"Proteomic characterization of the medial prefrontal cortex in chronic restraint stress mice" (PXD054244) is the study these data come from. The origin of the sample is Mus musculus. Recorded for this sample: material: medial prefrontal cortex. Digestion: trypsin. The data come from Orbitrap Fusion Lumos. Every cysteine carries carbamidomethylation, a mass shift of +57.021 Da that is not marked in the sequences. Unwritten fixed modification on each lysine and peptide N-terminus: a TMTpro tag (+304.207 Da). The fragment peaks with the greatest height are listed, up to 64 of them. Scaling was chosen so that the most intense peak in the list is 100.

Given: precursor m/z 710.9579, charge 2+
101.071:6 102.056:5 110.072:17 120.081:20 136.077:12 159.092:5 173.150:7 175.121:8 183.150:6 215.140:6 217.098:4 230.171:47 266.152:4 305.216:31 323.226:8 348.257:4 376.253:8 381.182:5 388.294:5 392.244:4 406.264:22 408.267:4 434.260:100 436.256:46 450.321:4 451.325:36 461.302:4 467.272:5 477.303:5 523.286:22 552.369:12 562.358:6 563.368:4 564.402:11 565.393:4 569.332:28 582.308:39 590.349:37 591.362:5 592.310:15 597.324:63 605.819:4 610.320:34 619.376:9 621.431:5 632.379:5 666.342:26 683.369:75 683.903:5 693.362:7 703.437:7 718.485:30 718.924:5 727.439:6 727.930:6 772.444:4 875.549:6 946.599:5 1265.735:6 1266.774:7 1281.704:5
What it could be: {"AVDIPGLK": "99%"}
PTMs: only the fixed ones
Formula: C53[13C]14H115N11[15N]4O17
Precursor mass error: +4.6 ppm
Intensity explained: 19%
Backbone bonds with an ion: 7 of 7
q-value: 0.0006
From protein: Tenascin (Tnc, Q80YX1)
Protein positions: 1310-1317
Organism: Mus musculus
Stretches of unproven order: none
Assignments: 305.216 = intact tag | 348.257 = a1 | 376.253 = b1 | 451.325 = y1 | 562.358 = a3 | 564.402 = y2 | 590.349 = b3 | 621.431 = y3 | 703.437 = b4 | 718.485 = y4 | 946.599 = y6